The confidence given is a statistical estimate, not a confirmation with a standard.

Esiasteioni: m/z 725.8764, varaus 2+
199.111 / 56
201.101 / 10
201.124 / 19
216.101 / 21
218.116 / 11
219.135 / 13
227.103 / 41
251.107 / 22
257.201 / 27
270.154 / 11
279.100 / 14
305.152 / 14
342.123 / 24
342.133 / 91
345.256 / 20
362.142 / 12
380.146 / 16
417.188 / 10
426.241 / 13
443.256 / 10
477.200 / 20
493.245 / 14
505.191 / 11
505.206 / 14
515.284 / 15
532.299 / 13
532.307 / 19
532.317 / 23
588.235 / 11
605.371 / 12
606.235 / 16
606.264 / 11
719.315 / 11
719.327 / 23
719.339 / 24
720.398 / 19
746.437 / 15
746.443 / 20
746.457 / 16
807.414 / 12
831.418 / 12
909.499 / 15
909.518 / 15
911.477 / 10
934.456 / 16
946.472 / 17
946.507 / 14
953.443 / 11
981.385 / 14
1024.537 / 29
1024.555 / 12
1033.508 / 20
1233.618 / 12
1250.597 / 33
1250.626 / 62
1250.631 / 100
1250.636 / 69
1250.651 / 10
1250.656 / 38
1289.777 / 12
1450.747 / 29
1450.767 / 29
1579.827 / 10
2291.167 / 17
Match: LSPEDYTLKVSQA
P(correct): 99%
Modified residues: none; Monoisotopic mass: 1449.7351 Da; Backbone bonds with an ion: 7 of 12; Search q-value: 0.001; Organism: Homo sapiens; Order not shown by the fragments: L1-S2, P3-E4, T7-L8, K9-V10, Q12-A13
Peak annotations:
| m/z | ion |
|---|---|
| 218.116 | y2 |
| 305.152 | y3 |
| 532.307 | y5 |
| 746.443 | y7 |
| 909.499 | y8 |
| 1024.537 | y9 |
| 1250.626 | y11 |
| 201.124 | b2 |
| 1233.618 | b11 |
| 515.284 | y5-NH3 |
| 1450.747 | prec |

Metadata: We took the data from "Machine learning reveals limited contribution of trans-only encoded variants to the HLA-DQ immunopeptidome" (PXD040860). Source organism: Homo sapiens. HLA-DQ-bound peptides were purified with an HLA-DQ-specific antibody from 16 HLA-homozygous B lymphoblastoid cell lines covering 14 frequent HLA-DQ molecules. The data were used to train and evaluate a peptide presentation predictor and to test whether trans-only HLA-DQ alpha/beta variants contribute to the HLA-DQ immunopeptidome. Each cell line's eluate was fractionated by reversed-phase HPLC, and each fraction was run separately. Conditions of this sample: run type: fraction series; strain: IHW09100; material: HLA-homozygous B lymphoblastoid cells; medium: RPMI with 15% fetal bovine serum and sodium pyruvate; extract: HLA-DQ-bound peptides (SPVL3 antibody affinity eluate); fraction: RP-HPLC fraction 20. Digestion enzyme: none used. Acquisition was done on TripleTOF 5600.